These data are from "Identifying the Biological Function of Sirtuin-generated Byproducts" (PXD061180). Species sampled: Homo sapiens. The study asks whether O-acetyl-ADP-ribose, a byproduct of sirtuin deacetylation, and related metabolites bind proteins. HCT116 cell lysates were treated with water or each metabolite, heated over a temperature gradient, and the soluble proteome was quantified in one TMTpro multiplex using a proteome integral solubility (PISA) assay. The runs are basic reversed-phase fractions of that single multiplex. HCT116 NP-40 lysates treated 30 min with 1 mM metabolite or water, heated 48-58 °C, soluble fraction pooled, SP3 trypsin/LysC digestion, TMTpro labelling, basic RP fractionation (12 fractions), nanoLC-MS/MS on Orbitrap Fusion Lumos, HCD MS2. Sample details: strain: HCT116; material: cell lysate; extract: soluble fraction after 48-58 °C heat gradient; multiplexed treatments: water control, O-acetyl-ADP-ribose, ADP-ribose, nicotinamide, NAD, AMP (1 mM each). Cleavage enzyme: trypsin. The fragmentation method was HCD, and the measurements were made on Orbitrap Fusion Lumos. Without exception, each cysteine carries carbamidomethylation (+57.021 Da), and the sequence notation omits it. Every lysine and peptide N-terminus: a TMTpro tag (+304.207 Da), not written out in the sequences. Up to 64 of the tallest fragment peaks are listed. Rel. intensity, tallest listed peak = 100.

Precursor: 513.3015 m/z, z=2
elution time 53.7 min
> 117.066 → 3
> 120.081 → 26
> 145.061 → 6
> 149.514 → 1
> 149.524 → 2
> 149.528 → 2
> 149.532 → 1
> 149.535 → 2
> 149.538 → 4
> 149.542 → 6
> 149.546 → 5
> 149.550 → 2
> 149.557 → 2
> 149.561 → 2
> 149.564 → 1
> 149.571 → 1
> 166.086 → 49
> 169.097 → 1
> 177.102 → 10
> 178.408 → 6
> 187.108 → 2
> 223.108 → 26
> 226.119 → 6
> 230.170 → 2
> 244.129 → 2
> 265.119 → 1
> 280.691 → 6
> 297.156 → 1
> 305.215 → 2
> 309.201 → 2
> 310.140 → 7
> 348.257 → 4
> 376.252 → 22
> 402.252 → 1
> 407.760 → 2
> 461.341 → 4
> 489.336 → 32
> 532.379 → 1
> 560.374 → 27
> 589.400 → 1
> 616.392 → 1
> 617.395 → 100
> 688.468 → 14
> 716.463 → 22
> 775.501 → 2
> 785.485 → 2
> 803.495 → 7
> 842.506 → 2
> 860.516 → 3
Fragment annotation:
* 166.086 = y1
* 223.108 = y2
* 310.140 = y3
* 376.252 = b1
* 489.336 = b2
* 560.374 = b3
* 617.395 = b4
* 716.463 = b5
* 803.495 = b6
* 860.516 = b7
* 785.485 = b6-H2O
* 842.506 = b7-H2O
* 348.257 = a1
* 461.341 = a2
* 532.379 = a3
* 589.400 = a4
* 688.468 = a5
* 775.501 = a6
* 117.066 = int. SG-CO
* 145.061 = int. SG
* 169.097 = int. VS-H2O
* 187.108 = int. VS
* 226.119 = int. GVS-H2O
* 244.129 = int. GVS
* 120.081 = F immonium
* 305.215 = intact tag
Assignment: AIAGVSGF
Est. probability: 0.99
PTMs: only the fixed ones
Molecular formula: C41[13C]7H77N9[15N]2O13
Calculated mass: 1024.5878 Da
Error: +0.6 ppm
Share of listed intensity explained: 86%
Backbone bonds with an ion: 7 of 7
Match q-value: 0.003
Source protein: Eukaryotic translation initiation factor 3 subunit G (EIF3G, O75821)
Taxon: Homo sapiens
Order taken from the database: none